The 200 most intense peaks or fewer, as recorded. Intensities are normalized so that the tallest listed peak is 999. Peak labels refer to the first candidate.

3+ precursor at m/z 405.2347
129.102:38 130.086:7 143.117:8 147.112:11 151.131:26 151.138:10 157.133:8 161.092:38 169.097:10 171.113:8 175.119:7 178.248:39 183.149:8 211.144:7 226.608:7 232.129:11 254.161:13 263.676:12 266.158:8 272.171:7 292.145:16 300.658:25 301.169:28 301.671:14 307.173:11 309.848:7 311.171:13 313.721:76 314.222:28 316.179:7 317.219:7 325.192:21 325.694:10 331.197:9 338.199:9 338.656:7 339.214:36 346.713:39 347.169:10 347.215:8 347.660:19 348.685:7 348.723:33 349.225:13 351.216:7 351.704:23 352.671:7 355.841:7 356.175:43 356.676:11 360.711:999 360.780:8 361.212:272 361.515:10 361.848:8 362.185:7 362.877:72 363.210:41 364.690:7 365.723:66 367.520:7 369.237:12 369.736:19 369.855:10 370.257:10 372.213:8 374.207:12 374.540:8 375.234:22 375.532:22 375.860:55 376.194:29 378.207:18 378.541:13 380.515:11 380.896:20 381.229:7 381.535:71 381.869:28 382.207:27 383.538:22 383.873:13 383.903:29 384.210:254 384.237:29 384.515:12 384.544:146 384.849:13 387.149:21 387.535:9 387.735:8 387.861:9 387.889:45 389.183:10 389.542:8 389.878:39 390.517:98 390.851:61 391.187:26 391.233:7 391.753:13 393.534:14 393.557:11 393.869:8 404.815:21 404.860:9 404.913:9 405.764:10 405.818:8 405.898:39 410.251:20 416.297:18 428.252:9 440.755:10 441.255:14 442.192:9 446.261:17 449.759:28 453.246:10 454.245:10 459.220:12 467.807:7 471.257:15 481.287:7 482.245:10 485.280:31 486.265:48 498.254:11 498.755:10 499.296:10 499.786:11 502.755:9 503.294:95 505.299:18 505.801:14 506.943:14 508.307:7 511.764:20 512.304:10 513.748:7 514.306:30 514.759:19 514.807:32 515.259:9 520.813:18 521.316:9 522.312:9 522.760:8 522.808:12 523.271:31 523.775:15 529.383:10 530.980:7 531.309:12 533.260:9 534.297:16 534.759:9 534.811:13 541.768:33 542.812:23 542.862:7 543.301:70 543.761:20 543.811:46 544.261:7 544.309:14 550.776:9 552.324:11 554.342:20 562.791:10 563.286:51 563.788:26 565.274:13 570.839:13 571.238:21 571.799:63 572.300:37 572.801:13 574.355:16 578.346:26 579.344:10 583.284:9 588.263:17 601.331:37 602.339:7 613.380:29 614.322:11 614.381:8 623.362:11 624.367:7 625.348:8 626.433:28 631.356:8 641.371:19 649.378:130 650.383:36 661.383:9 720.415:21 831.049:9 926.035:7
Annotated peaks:
y1	147.11
y3	416.30
y4	529.38
y5	626.43
y5^2+	313.72
y8^2+	499.79
y9^2+	543.30
b4	459.22
b5	588.26
b9^2+	534.30
y1-H2O	129.10
y1-NH3	130.09
y6-H2O^2+	369.24
b4-NH3	442.19
b5-NH3	571.24
y5^2+ iso1	314.22
Proposed sequence: KSNEEPLLRK, 90%
Intensity explained: 7%
Neutral mass: 1212.682 Da

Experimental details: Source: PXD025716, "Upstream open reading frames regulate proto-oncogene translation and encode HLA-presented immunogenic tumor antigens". Sample organism: Homo sapiens. Conditions of this sample: material: CD34-enriched hematopoietic progenitor cells from mobilized blood; clinical group: benign (no hematological malignancy); extract: HLA class I peptides (W6/32 immunoaffinity); method: nano-LC-MS/MS, Orbitrap Fusion Lumos, CID, positive. Undigested sample; no protease applied. The peptide ions were fragmented by CID.